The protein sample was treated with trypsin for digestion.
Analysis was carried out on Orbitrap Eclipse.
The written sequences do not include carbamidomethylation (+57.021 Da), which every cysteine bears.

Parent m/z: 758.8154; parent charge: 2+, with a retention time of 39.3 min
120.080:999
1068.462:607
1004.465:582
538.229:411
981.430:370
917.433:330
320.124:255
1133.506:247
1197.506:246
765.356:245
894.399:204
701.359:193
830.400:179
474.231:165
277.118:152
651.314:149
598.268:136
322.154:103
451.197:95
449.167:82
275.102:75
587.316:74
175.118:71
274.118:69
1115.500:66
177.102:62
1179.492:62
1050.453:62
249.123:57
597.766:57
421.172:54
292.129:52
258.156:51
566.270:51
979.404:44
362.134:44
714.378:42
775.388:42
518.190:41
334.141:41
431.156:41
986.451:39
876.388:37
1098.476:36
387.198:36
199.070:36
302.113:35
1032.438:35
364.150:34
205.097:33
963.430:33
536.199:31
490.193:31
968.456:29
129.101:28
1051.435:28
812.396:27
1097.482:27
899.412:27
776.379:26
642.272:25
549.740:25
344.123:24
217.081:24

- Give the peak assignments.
  175.118 (y1) | 322.154 (y2) | 451.197 (y3) | 538.229 (y4) | 651.314 (y5) | 765.356 (y6) | 894.399 (y7) | 981.430 (y8) | 1068.462 (y9) | 1197.506 (y10) | 320.124 (b3) | 449.167 (b4) | 536.199 (b5) | 979.404 (b9) | 258.156 (y2-CH4SO) | 387.198 (y3-CH4SO) | 474.231 (y4-CH4SO) | 587.316 (y5-CH4SO) | 701.359 (y6-CH4SO) | 830.400 (y7-CH4SO) | 876.388 (y7-H2O) | 917.433 (y8-CH4SO) | 1004.465 (y9-CH4SO) | 1050.453 (y9-H2O) | 1051.435 (y9-NH3) | 1133.506 (y10-CH4SO) | 1179.492 (y10-H2O) | 302.113 (b3-H2O) | 431.156 (b4-H2O) | 518.190 (b5-H2O) | 292.129 (a3) | 421.172 (a4) | 177.102 (int. GF-CO) | 199.070 (int. ES-H2O) | 205.097 (int. GF) | 217.081 (int. ES) | 249.123 (int. FE-CO) | 277.118 (int. FE) | 334.141 (int. GFE) | 364.150 (int. FES) | 120.080 (imm. F)

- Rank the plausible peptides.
    DGFESSENLSEM[Oxidation]R [high, 99%]

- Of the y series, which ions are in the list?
  y1, y2, y3, y4, y5, y6, y7, y8, y9 and y10.

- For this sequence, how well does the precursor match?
  The m/z should be 758.8147 in theory, so the error is +1.0 ppm.

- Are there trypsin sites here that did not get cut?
  No, none.

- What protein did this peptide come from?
  Tyrosine-specific transport protein (KIW84_012396, A0A9D5BHQ1, Pisum sativum), residues 345 to 357.